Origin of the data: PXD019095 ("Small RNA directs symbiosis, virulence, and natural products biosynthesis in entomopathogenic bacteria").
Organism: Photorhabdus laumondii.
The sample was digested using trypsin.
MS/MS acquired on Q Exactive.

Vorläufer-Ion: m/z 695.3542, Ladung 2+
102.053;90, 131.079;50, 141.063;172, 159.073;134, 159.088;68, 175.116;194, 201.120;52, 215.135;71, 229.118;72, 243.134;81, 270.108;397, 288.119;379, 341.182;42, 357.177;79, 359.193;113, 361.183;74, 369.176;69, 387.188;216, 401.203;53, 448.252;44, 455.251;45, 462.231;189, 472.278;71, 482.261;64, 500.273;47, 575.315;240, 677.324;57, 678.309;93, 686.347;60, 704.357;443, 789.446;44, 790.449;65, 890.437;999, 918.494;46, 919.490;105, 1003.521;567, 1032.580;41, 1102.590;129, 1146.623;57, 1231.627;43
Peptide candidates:
1. GTEVLWEITADR: 99%
Precursor mass error: +0.2 ppm
Matched intensity: 77%
Bond coverage: 8 of 11
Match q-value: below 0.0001
Protein match: DUF861 domain-containing protein (GPY51_15605, A0A6L9JRA9)
Protein's organism: Photorhabdus laumondii
Precursor neutral mass: 1388.694 Da
Fragment annotation: 890.437 y7; 1003.521 y8; 704.357 y6; 270.108 b3-H2O; 288.119 b3; 575.315 y5; 387.188 b4; 462.231 y4; 1102.590 y9; 359.193 a4; 102.053 immonium E; 243.134 int(EI); 361.183 y3; 229.118 int(EV); 472.278 a5; 215.135 int(IT); 369.176 b4-H2O; 482.261 b5-H2O; 686.347 b6; 401.203 int(ITAD); 201.120 int(EV-CO); 500.273 b5; 1231.627 y10